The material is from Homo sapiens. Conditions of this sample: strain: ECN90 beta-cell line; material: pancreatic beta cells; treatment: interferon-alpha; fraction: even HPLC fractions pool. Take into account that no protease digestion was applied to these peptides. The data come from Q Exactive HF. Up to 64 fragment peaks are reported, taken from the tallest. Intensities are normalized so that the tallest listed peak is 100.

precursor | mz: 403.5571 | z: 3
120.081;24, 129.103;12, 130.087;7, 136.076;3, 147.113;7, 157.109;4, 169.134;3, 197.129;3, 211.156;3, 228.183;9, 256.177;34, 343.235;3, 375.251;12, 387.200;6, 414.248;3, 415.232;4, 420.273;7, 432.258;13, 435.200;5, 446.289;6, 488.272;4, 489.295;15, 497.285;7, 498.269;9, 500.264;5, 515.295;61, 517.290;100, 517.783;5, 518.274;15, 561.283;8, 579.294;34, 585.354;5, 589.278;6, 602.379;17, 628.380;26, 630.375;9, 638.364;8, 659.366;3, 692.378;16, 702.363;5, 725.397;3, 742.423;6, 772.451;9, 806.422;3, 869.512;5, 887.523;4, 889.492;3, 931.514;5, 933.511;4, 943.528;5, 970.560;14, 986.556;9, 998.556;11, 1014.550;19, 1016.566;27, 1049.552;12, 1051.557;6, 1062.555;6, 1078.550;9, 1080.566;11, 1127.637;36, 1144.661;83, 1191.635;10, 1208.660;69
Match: RVFNIM[+15.9949]REK
Certainty: high, 99%
Modified residues: oxidation on M6
Formula: C52H89N17O14S
Monoisotopic mass: 1207.6496 Da
Precursor error: -0.1 ppm
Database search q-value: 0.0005
Protein's organism: Homo sapiens
Order not shown by the fragments: R1-V2
Fragment matches: {"120.08": "b2-NH3²⁺", "129.10": "y1-H2O", "130.09": "y1-NH3", "147.11": "y1", "228.18": "a2", "256.18": "b2", "375.25": "a3", "414.25": "y3-H2O", "415.23": "y3-NH3", "432.26": "y3", "489.30": "a4", "500.26": "b4-NH3", "515.30": "y4-CH4SO", "517.29": "b4", "517.78": "y8-H2O²⁺", "518.27": "y8-NH3²⁺", "561.28": "y4-H2O", "579.29": "y4", "602.38": "a5", "628.38": "y5-CH4SO", "630.38": "b5", "692.38": "y5", "742.42": "y6-CH4SO", "806.42": "y6", "869.51": "b7-CH4SO", "889.49": "y7-CH4SO", "933.51": "b7", "998.56": "b8-CH4SO", "1062.56": "b8", "1208.66": "precursor"}